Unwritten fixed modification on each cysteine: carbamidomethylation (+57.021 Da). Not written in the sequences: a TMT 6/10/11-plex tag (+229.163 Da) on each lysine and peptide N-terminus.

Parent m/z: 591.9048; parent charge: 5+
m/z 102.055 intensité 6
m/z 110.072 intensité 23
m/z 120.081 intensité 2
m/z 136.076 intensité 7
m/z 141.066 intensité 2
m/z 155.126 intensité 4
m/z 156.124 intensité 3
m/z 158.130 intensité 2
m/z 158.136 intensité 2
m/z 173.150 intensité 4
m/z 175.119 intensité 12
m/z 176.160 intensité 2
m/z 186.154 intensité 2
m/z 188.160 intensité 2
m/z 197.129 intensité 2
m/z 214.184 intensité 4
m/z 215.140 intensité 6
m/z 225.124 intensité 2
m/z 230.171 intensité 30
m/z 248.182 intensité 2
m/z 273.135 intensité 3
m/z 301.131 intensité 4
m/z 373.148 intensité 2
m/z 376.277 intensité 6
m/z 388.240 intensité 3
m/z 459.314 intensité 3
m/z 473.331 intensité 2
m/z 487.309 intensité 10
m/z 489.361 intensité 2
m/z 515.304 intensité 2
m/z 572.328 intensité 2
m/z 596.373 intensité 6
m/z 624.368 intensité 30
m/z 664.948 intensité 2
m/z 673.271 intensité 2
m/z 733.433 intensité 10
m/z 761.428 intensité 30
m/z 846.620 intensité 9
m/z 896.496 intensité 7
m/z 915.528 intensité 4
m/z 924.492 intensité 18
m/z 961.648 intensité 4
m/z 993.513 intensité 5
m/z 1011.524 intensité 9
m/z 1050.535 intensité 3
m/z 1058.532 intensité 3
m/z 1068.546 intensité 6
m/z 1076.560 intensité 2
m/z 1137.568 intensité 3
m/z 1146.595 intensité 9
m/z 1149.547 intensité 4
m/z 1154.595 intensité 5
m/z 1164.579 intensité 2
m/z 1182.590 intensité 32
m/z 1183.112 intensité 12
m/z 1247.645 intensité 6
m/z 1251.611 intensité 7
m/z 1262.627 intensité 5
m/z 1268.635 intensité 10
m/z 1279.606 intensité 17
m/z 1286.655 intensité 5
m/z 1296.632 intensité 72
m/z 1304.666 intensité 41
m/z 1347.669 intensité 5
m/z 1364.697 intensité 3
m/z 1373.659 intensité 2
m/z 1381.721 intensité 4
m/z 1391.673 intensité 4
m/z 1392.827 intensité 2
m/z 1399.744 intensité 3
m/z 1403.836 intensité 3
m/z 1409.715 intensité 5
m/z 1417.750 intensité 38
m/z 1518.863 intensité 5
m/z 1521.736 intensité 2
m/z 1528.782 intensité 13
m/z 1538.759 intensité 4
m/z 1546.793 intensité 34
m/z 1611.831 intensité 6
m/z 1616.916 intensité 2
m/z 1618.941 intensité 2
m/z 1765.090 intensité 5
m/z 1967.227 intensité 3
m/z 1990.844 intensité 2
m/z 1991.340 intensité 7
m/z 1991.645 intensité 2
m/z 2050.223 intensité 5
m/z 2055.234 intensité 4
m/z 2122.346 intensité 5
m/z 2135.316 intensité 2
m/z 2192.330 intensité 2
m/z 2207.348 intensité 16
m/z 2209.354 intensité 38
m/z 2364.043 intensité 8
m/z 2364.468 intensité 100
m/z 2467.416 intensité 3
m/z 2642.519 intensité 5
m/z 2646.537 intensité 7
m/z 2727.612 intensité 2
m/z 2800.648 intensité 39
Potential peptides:
1) TGVHHYSGNNIELGTACGKYYR (99%)
Modified residues: only the fixed ones
Calculated mass: 2954.4863 Da
Mass error: +0.4 ppm
Backbone bonds with an ion: 16 of 21
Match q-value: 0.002
Protein: Large ribosomal subunit protein eL30 (RPL30, P62888)
Residues: 69-90
Order not shown by the fragments: T1-G2, A16-C17, G18-Y21
What each peak is:
Imm-E	102.055
Imm-H	110.072
Imm-Y	136.076
y1	175.119
cleaved tag	230.171
int HY-28	273.135
int HY	301.131
int SGNN	373.148
b2	388.240
a3	459.314
b3	487.309
a4	596.373
b4	624.368
a5	733.433
b5	761.428
a6	896.496
y5	915.528
b6	924.492
b7-18	993.513
b7	1011.524
b8-18	1050.535
y6-17	1058.532
b8	1068.546
y7	1146.595
a9	1154.595
b9-18	1164.579
b9	1182.590
y8	1247.645
a10	1268.635
b10-17	1279.606
y9-18	1286.655
b10	1296.632
y9	1304.666
a11	1381.721
y10-18	1399.744
b11	1409.715
y10	1417.750
b12-17	1521.736
y11-18	1528.782
b12	1538.759
y11	1546.793

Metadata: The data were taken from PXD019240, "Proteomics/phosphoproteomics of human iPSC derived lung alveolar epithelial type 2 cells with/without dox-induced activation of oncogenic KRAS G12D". Species: Homo sapiens. Conditions of this sample: strain: iPSC line with NKX2-1 GFP and SFTPC tdTomato reporters; material: iPSC-derived alveolar epithelial type 2 cells; genotype: doxycycline-inducible KRAS G12D in AAVS1; extract: whole proteome; tmt mix: doxycycline vs vehicle. Proteins were subjected to digestion with trypsin. The instrument used was Q Exactive HF-X. These are deconvoluted peaks, so an ion of higher charge, the precursor included, can appear at its 1+ m/z.